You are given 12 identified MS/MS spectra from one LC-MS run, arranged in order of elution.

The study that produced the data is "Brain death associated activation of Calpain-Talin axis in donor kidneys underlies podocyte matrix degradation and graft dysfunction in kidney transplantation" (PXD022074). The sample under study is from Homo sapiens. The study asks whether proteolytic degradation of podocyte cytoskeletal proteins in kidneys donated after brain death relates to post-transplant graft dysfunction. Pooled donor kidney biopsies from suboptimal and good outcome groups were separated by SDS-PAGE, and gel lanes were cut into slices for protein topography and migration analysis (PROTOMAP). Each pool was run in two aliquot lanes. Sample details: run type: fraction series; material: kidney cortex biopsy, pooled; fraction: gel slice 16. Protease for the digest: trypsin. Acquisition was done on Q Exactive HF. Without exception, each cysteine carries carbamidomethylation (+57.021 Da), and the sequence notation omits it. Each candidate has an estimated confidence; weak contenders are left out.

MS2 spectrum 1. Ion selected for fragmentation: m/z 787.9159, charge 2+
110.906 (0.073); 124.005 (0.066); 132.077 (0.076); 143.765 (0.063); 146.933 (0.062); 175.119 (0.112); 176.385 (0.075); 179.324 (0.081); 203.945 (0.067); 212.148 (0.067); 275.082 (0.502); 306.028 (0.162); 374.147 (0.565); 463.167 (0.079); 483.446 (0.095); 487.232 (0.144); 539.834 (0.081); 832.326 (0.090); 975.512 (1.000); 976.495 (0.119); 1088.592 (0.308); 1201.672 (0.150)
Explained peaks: {"975.51": "y9", "374.15": "b3", "275.08": "b2", "1088.59": "y10", "1201.67": "y11", "487.23": "b4", "175.12": "y1"}
Leading candidate: NCVILPHIGSATHR
Conf.: probable, 90%
Next best: -
PTMs: only the fixed ones | Molecular formula: C67H111N23O19S | Calculated mass: 1573.8147 Da | Error: +1.6 ppm | Bonds covered: 5 of 13 | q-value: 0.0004

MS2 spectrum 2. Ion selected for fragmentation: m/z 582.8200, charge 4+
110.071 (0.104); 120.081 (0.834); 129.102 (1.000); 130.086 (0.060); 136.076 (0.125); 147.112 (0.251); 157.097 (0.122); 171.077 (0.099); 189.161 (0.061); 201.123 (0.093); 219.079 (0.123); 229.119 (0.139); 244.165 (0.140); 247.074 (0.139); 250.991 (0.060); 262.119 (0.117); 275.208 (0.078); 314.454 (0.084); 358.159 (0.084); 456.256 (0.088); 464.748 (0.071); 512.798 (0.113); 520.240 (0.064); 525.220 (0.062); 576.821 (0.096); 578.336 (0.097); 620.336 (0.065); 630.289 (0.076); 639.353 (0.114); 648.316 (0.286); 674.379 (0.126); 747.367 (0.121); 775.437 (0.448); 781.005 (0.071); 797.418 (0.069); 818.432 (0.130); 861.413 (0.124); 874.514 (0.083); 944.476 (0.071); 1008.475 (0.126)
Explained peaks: {"129.10": "y1-H2O", "120.08": "b3-H2O(2+)", "775.44": "y7", "147.11": "y1", "674.38": "y6", "136.08": "imm Y", "512.80": "b10(2+)", "110.07": "imm H", "578.34": "b6", "576.82": "b12(2+)", "201.12": "internal VT", "456.26": "b9(2+)", "874.51": "y8", "275.21": "y2", "620.34": "b13(2+)", "130.09": "y1-NH3"}
Leading candidate: KAGIAHLYGIAGSTNVTGDQVKK
Conf.: probable, 90%
Next best: -
PTMs: none | Molecular formula: C102H170N30O32 | Calculated mass: 2327.2597 Da | Error: -3.8 ppm | Bonds covered: 10 of 22 | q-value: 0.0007

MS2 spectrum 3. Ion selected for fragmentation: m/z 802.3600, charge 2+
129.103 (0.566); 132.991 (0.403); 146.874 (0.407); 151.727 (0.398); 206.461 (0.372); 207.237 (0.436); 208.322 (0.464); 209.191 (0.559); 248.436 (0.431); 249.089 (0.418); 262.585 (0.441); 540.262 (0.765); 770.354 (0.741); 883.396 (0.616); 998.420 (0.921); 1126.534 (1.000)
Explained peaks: {"1126.53": "y9", "998.42": "y8", "540.26": "y4", "770.35": "prec-CH4SO(2+)", "883.40": "y7", "249.09": "b2"}
Leading candidate: TM(+15.99)TQKDVEDMFSR
Conf.: probable, 90%
Next best: -
PTMs: oxidation on M2 | Molecular formula: C65H106N18O25S2 | Calculated mass: 1602.7018 Da | Error: +2.3 ppm | Bonds covered: 5 of 12 | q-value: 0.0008

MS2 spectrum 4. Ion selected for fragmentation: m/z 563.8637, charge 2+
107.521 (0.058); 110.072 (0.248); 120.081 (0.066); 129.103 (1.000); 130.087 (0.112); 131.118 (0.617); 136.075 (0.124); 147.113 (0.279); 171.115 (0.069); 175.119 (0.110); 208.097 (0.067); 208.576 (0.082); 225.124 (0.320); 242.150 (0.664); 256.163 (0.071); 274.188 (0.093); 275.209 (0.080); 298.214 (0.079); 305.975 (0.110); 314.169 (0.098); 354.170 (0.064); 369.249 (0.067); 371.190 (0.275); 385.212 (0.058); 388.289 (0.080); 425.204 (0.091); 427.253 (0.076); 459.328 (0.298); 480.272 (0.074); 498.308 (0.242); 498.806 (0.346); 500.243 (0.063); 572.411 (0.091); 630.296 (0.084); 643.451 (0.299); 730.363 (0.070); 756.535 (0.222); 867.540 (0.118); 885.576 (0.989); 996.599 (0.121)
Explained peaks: {"129.10": "y1-H2O", "885.58": "y8", "242.15": "b2", "498.81": "y9-NH3(2+)", "225.12": "b2-NH3", "643.45": "y6", "459.33": "y4", "147.11": "y1", "371.19": "b3", "756.54": "y7", "996.60": "y9-NH3", "130.09": "y1-NH3", "314.17": "internal ELA", "572.41": "y5", "275.21": "y2", "388.29": "y3", "298.21": "internal LAL", "427.25": "internal ELAL", "256.16": "internal ALA", "369.25": "internal LALA", "354.17": "b3-NH3"}
Leading candidate: LQELALALKK
Conf.: confident, 99%
Next best: -
PTMs: none | Molecular formula: C52H95N13O14 | Calculated mass: 1125.7121 Da | Error: +0.6 ppm | Bonds covered: 8 of 9 | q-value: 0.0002

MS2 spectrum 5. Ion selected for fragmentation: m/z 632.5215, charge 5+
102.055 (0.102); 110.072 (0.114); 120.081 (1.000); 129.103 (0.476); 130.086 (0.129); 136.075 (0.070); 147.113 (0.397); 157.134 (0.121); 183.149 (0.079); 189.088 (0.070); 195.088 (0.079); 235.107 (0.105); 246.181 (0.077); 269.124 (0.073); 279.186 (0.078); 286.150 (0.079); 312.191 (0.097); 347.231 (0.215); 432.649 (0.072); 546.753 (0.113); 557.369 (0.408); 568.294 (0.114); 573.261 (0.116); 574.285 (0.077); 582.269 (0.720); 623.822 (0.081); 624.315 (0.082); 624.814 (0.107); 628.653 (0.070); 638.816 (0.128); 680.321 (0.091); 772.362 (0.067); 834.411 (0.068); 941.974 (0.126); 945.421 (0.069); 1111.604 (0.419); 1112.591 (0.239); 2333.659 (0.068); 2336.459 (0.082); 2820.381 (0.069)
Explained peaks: {"120.08": "imm F", "582.27": "b10(2+)", "129.10": "y1-H2O", "1111.60": "y11", "557.37": "y5", "147.11": "y1", "347.23": "y3", "130.09": "y1-NH3", "638.82": "b11(2+)", "941.97": "y18(2+)", "573.26": "b10-H2O(2+)", "110.07": "imm H", "546.75": "b9(2+)", "235.11": "a2", "102.06": "imm E", "312.19": "internal PIT", "680.32": "b12-H2O(2+)", "195.09": "internal GH", "279.19": "y5(2+)", "246.18": "y2", "189.09": "internal TS", "834.41": "b7"}
Leading candidate: FDKRSEAEEAITSFNGHKPPGSSEPITVK
Conf.: probable, 90%
Next best: -
PTMs: none | Molecular formula: C138H216N38O47 | Calculated mass: 3157.5680 Da | Error: +1.0 ppm | Bonds covered: 9 of 28 | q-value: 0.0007

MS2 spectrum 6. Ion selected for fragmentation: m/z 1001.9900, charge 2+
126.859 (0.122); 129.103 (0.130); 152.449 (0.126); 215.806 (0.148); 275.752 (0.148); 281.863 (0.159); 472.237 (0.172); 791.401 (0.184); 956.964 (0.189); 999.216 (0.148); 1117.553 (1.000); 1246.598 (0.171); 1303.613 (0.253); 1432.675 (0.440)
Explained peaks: {"1117.55": "y13", "1432.68": "y16", "1303.61": "y15", "791.40": "y9", "472.24": "b5", "1246.60": "y14"}
Leading candidate: ETAGLVEGEPTGAGGGSLSASR
Conf.: probable, 90%
Next best: -
PTMs: none | Molecular formula: C81H135N25O34 | Calculated mass: 2001.9603 Da | Error: +2.6 ppm | Bonds covered: 6 of 21 | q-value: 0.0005

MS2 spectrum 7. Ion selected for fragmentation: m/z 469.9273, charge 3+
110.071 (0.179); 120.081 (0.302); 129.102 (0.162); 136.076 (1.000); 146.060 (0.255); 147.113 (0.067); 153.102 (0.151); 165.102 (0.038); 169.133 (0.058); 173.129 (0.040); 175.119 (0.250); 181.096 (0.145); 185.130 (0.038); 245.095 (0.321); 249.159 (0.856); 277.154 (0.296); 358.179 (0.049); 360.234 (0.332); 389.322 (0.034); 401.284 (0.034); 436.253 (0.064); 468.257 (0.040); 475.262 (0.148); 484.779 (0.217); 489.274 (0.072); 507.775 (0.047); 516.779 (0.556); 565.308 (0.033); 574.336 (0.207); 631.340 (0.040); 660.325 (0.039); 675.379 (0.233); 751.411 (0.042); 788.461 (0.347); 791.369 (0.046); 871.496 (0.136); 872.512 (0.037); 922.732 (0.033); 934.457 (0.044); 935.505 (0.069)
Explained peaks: {"136.08": "imm Y", "249.16": "a2", "516.78": "y9(2+)", "788.46": "y7", "360.23": "y3", "245.10": "internal PM(+15.99)", "277.15": "b2", "175.12": "y1", "675.38": "y6", "484.78": "y9-CH4SO(2+)", "574.34": "y5", "475.26": "y4", "871.50": "y8-CH4SO", "935.51": "y8", "436.25": "y8-CH4SO(2+)", "358.18": "internal PM(+15.99)L", "507.78": "y9-H2O(2+)", "468.26": "y8(2+)"}
Leading candidate: YIVPM(+15.99)LTVDGKR
Conf.: confident, 99%
Next best: -
PTMs: oxidation on M5 | Molecular formula: C63H106N16O18S | Calculated mass: 1406.7592 Da | Error: +0.6 ppm | Bonds covered: 9 of 11 | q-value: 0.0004

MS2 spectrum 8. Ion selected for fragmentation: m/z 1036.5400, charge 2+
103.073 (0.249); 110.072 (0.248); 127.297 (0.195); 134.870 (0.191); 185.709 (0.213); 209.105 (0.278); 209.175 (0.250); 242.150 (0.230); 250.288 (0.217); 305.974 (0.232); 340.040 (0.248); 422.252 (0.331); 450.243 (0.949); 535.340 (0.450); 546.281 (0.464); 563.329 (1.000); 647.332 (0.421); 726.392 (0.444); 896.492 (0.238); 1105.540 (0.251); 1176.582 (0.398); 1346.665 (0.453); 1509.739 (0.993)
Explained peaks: {"563.33": "b6", "1509.74": "y15", "450.24": "b5", "546.28": "y5", "1346.67": "y14", "726.39": "b7", "647.33": "y6", "1176.58": "y12", "1105.54": "y11", "110.07": "imm H", "896.49": "b9", "242.15": "b3"}
Leading candidate: AGIAHLYGIAGSTNVTGDQVK
Conf.: probable, 90%
Next best: -
PTMs: none | Molecular formula: C90H146N26O30 | Calculated mass: 2071.0698 Da | Error: -2.1 ppm | Bonds covered: 8 of 20 | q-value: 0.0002

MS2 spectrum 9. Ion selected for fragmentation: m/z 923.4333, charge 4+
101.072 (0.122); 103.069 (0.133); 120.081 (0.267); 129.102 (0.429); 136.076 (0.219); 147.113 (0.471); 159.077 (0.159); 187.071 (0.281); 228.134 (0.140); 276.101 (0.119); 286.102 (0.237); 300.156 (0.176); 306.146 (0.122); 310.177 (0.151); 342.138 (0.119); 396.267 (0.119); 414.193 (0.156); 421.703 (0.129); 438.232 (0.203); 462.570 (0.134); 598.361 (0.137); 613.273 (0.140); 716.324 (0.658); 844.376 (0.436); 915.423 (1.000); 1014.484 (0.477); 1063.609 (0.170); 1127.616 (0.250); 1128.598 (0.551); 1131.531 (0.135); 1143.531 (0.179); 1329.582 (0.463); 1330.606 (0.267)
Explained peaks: {"915.42": "y8", "716.32": "y6", "1014.48": "y9", "147.11": "y1", "1329.58": "y12", "844.38": "y7", "129.10": "y1-H2O", "187.07": "b2", "1330.61": "b23-NH3(2+)", "120.08": "imm F", "136.08": "imm Y", "438.23": "y4", "1143.53": "y10", "300.16": "b3", "159.08": "a2", "414.19": "b4", "310.18": "y2", "228.13": "internal IN", "101.07": "imm Q"}
Leading candidate: DAINQGM(+15.99)DEELERDEKVFLLGEEVAQYDGAYK
Conf.: probable, 90%
Next best: -
PTMs: oxidation on M7 | Molecular formula: C159H244N40O59S | Calculated mass: 3689.7043 Da | Error: -0.1 ppm | Bonds covered: 12 of 31 | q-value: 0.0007

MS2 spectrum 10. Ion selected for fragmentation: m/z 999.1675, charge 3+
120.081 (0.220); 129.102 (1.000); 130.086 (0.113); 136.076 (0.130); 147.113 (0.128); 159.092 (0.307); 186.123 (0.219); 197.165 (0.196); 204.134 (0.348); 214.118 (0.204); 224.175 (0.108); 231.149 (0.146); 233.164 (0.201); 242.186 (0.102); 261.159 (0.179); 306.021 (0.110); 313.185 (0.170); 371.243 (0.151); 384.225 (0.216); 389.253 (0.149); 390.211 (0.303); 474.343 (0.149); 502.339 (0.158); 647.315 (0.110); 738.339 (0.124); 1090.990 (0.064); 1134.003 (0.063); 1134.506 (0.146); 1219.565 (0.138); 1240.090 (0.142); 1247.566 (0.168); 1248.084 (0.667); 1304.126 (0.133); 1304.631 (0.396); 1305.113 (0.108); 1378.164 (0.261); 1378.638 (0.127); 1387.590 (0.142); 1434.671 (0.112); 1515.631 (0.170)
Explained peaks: {"129.10": "y1-H2O", "1304.63": "y22(2+) 13C", "204.13": "y2", "159.09": "imm W", "390.21": "y3", "120.08": "imm F", "186.12": "b3-H2O(2+)", "1247.57": "y21(2+)", "502.34": "b4", "371.24": "b3-H2O", "389.25": "b3", "474.34": "a4", "1134.51": "y18(2+) 13C", "1304.13": "y22(2+)", "136.08": "imm Y", "147.11": "y1", "130.09": "y1-NH3", "647.32": "y5", "224.18": "b2-H2O", "242.19": "b2", "1134.00": "y18(2+)"}
Leading candidate: KLFIGGLSFETTEESLRNYYEQWGK
Conf.: probable, 90%
Next best: -
PTMs: none | Molecular formula: C138H203N33O42 | Calculated mass: 2994.4763 Da | Error: +1.4 ppm | Bonds covered: 8 of 24 | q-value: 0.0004

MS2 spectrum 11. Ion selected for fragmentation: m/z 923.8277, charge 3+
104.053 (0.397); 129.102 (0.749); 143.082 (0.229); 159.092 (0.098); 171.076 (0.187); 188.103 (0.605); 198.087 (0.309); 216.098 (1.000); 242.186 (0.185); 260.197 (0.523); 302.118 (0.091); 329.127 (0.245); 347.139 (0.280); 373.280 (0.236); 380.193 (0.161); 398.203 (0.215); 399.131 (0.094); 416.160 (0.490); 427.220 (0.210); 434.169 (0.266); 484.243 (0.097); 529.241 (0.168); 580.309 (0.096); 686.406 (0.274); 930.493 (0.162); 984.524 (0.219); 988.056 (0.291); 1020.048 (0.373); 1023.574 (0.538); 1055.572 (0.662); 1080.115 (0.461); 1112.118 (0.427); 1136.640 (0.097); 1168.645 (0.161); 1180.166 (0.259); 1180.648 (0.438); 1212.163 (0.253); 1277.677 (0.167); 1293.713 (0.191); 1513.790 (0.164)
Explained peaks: {"216.10": "b2", "1055.57": "y20(2+)", "188.10": "a2", "1023.57": "y20-CH4SO(2+)", "260.20": "y2", "416.16": "b4-H2O", "1080.12": "y21-CH4SO(2+)", "1112.12": "y21(2+)", "104.05": "imm M", "1020.05": "y19(2+)", "198.09": "b2-H2O", "988.06": "y19-CH4SO(2+)", "347.14": "b3", "686.41": "y6", "434.17": "b4", "1180.17": "y23-CH4SO(2+)", "1212.16": "y23(2+)", "329.13": "b3-H2O", "373.28": "y3", "143.08": "internal AA", "984.52": "y18(2+)", "427.22": "internal PSEL", "242.19": "y2-H2O", "529.24": "b5-H2O", "1277.68": "y24(2+)", "1513.79": "y14", "930.49": "y8", "1168.65": "y22(2+)"}
Leading candidate: NTMSLLAANNLLAGLRGEPM(+15.99)PSELKL
Conf.: probable, 90%
Next best: -
PTMs: oxidation on M20 | Molecular formula: C119H205N33O38S2 | Calculated mass: 2768.4565 Da | Error: +1.7 ppm | Bonds covered: 12 of 25 | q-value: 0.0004

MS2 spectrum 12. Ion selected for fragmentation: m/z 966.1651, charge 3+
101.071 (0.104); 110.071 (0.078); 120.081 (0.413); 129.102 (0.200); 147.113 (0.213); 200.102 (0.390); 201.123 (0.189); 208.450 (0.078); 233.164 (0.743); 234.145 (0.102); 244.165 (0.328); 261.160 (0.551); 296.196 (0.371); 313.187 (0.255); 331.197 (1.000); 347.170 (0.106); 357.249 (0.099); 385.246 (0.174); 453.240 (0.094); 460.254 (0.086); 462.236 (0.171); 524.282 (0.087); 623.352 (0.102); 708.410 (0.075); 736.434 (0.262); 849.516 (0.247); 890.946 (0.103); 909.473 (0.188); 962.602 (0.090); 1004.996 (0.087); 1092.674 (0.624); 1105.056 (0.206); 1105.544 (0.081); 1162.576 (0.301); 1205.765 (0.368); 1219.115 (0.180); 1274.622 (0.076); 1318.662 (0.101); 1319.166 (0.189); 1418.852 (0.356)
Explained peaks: {"331.20": "y3", "233.16": "a2", "261.16": "b2", "120.08": "imm F", "200.10": "internal AQ", "1162.58": "y21(2+)", "313.19": "y3-H2O", "147.11": "y1", "1105.06": "y20(2+)", "129.10": "y1-H2O", "1319.17": "y24(2+) 13C", "1219.12": "y22(2+)", "462.24": "y4", "347.17": "internal FAQ", "101.07": "imm Q", "890.95": "y16(2+)", "234.15": "y2", "1318.66": "y24(2+)", "1005.00": "y18(2+)", "460.25": "b4", "1274.62": "b23-H2O(2+)"}
Leading candidate: IFAQLDSIIDDRVILSSSTSCLMPSK
Conf.: probable, 90%
Next best: -
PTMs: only the fixed ones | Molecular formula: C125H210N32O42S2 | Calculated mass: 2895.4722 Da | Error: +0.4 ppm | Bonds covered: 10 of 25 | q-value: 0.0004
Probable co-eluting peptide: VTIAQGGVLPNIQAVLLPK, charge 2, m/z 966.09; its peaks: b2 201.12, y2 244.17, y3 357.25, b4 385.25, y10 1092.67, y11 1205.77